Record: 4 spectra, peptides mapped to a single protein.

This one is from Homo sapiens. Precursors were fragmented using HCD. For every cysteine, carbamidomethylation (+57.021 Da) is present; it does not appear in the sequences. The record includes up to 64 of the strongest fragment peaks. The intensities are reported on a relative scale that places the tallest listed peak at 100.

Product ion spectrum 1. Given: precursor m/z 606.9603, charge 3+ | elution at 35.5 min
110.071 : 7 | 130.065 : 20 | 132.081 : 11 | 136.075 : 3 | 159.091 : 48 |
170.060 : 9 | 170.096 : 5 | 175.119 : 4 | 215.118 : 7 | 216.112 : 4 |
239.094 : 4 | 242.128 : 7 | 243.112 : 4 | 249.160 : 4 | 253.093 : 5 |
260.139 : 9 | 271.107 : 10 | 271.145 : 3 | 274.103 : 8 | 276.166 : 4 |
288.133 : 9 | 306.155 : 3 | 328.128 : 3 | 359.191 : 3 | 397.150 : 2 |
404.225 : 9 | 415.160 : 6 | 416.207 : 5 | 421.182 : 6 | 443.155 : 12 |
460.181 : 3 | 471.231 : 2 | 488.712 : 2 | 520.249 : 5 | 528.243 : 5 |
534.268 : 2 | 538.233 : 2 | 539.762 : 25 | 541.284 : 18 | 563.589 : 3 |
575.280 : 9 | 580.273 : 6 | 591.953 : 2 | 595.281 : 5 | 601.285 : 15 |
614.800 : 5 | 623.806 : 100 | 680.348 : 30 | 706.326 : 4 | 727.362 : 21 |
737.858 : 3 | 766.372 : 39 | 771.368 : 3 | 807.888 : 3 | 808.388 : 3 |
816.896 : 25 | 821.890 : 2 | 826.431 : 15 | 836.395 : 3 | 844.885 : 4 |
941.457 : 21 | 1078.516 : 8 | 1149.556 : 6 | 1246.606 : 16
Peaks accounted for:
- y1, 175.119
- y2, 276.166
- y3, 404.225
- y4, 541.284
- y4++, 271.145
- y5, 727.362
- y6, 826.431
- y7, 941.457
- y7++, 471.231
- y8, 1078.516
- y8++, 539.762
- y9, 1149.556
- y9++, 575.280
- y10, 1246.606
- y10++, 623.806
- y11++, 680.348
- y12++, 737.858
- y13++, 766.372
- y14++, 816.896
- b2, 288.133
- b4, 460.181
- y10-H2O++, 614.800
- y14-H2O++, 807.888
- y14-NH3++, 808.388
- a2, 260.139
- prec-NH3+++, 601.285
- int. HD, 253.093
- int. TGD, 274.103
- int. PAH, 306.155
- int. PAHD, 421.182
- int. PAHDV, 520.249
- int. PAHDVW, 706.326
- immonium H, 110.071
- immonium W, 159.091
Match: WTGDIPAHDVWHQTR - 99%

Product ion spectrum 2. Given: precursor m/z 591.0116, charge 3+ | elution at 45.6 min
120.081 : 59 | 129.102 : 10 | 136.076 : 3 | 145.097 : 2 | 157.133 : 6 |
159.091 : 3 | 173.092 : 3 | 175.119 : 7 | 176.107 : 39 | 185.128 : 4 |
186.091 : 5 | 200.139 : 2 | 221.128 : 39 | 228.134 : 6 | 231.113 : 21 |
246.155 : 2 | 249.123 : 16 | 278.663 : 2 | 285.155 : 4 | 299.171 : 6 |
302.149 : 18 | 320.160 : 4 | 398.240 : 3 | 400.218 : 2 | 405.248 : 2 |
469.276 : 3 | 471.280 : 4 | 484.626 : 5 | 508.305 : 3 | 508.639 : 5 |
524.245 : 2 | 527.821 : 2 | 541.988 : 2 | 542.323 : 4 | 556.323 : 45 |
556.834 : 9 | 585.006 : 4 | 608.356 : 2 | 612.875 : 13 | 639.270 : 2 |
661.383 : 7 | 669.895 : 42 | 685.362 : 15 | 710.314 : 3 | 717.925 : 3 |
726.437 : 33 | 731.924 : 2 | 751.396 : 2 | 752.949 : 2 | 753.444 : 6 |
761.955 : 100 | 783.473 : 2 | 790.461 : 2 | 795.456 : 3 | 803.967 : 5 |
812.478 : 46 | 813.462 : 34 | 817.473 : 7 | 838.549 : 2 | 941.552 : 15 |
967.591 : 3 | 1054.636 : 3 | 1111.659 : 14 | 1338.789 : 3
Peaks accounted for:
- y1, 175.119
- y2, 246.155
- y5, 556.323
- y5++, 278.663
- y6, 685.362
- y7, 813.462
- y8, 941.552
- y8++, 471.280
- y9, 1054.636
- y9++, 527.821
- y10, 1111.659
- y11++, 612.875
- y12, 1338.789
- y12++, 669.895
- y13++, 726.437
- y13+++, 484.626
- y14++, 761.955
- y14+++, 508.305
- y15++, 812.478
- y15+++, 541.988
- b2, 249.123
- b3, 320.160
- b11++, 608.356
- y12-NH3++, 661.383
- y13-NH3++, 717.925
- y14-H2O++, 752.949
- y14-NH3++, 753.444
- y15-NH3++, 803.967
- b2-H2O, 231.113
- b3-H2O, 302.149
- a2, 221.128
- prec-H2O+++, 585.006
- int. TA-CO, 145.097
- int. AI-CO, 157.133
- int. TA, 173.092
- int. AI, 185.128
- int. IN-CO, 200.139
- int. IN, 228.134
- int. NLG, 285.155
- int. AIN, 299.171
- int. INLG, 398.240
- int. TAIN, 400.218
- immonium F, 120.081
- y14+++ 13C, 508.639
Match: FTAINLGLKKEPNVAR - 99%

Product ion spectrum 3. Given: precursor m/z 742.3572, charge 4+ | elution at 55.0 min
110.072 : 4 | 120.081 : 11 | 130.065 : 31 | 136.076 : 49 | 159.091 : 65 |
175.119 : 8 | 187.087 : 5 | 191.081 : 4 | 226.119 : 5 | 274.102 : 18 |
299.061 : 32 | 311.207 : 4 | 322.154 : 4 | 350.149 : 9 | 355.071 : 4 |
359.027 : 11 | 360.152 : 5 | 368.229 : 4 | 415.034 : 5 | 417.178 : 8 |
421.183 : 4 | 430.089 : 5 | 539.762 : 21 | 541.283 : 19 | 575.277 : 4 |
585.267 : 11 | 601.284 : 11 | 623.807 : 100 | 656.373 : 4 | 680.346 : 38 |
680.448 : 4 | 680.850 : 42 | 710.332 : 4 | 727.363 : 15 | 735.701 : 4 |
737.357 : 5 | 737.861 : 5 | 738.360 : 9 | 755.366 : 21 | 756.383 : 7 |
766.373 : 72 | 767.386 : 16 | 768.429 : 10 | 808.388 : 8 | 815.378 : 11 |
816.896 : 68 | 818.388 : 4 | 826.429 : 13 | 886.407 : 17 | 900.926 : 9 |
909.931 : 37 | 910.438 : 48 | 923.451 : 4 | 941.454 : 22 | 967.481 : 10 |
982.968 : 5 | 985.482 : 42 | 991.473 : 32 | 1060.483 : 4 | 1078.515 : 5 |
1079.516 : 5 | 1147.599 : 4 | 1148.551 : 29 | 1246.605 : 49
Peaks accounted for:
- y1, 175.119
- y4, 541.283
- y5, 727.363
- y6, 826.429
- y7, 941.454
- y8, 1078.515
- y8++, 539.762
- y9++, 575.277
- y10, 1246.605
- y10++, 623.807
- y11++, 680.346
- y12++, 737.861
- y13++, 766.373
- y14++, 816.896
- y15++, 909.931
- y16++, 991.473
- b8, 755.366
- b9, 886.407
- b10, 985.482
- b11, 1148.551
- y5-NH3, 710.332
- y7-H2O, 923.451
- y14-NH3++, 808.388
- y15-H2O++, 900.926
- b8-H2O, 737.357
- int. GPA, 226.119
- int. TGD, 274.102
- int. YW-CO, 322.154
- int. YW, 350.149
- int. PFD, 360.152
- int. GPFD, 417.178
- int. PAHD, 421.183
- int. PAGPFD, 585.267
- immonium H, 110.072
- immonium F, 120.081
- immonium Y, 136.076
- immonium W, 159.091
- y11++ 13C, 680.850
- y12++ 13C, 738.360
- y15++ 13C, 910.438
- y8 13C, 1079.516
Match: LGPAGPFDMVYWTGDIPAHDVWHQTR - 99%

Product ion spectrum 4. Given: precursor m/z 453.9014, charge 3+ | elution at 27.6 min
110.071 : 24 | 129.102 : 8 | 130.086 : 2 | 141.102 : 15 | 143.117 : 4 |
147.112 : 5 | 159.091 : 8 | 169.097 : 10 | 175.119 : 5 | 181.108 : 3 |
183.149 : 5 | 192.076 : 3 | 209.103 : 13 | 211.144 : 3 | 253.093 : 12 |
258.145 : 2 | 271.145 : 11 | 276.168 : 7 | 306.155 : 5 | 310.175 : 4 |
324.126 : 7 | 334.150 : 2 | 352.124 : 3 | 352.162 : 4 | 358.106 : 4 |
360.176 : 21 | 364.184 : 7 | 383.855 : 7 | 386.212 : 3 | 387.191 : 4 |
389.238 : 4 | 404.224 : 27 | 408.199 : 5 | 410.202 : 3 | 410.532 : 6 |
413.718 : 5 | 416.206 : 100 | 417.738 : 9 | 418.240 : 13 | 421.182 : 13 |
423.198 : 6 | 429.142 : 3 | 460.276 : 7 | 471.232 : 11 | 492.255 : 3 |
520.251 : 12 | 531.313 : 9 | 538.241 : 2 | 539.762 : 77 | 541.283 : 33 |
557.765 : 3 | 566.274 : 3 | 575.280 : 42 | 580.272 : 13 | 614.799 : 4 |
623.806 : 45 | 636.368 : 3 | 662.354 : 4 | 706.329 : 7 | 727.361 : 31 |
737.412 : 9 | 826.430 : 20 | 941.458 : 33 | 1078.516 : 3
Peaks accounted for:
- y1, 175.119
- y2, 276.168
- y3, 404.224
- y4, 541.283
- y4++, 271.145
- y5, 727.361
- y5++, 364.184
- y6, 826.430
- y6++, 413.718
- y7, 941.458
- y7++, 471.232
- y8, 1078.516
- y8++, 539.762
- y8+++, 360.176
- y9++, 575.280
- y9+++, 383.855
- y10++, 623.806
- y10+++, 416.206
- b2, 211.144
- y3-H2O, 386.212
- y9-H2O++, 566.274
- y10-H2O++, 614.799
- a2, 183.149
- int. PA-CO, 141.102
- int. PA, 169.097
- int. AH-CO, 181.108
- int. AH, 209.103
- int. HD, 253.093
- int. PAH, 306.155
- int. HDV, 352.162
- int. PAHD, 421.182
- int. AHDV, 423.198
- int. PAHDV, 520.251
- int. HDVW, 538.241
- int. PAHDVW, 706.329
- immonium H, 110.071
- immonium W, 159.091
Match: IPAHDVWHQTR - 99%

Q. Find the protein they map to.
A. Sphingomyelin phosphodiesterase (SMPD1, P17405).

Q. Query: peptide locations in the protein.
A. FTAINLGLKKEPNVAR (98-113), LGPAGPFDMVYWTGDIPAHDVWHQTR (266-291), WTGDIPAHDVWHQTR (277-291), IPAHDVWHQTR (281-291).

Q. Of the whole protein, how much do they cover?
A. Residue count: 42 covered of 631 total (7%).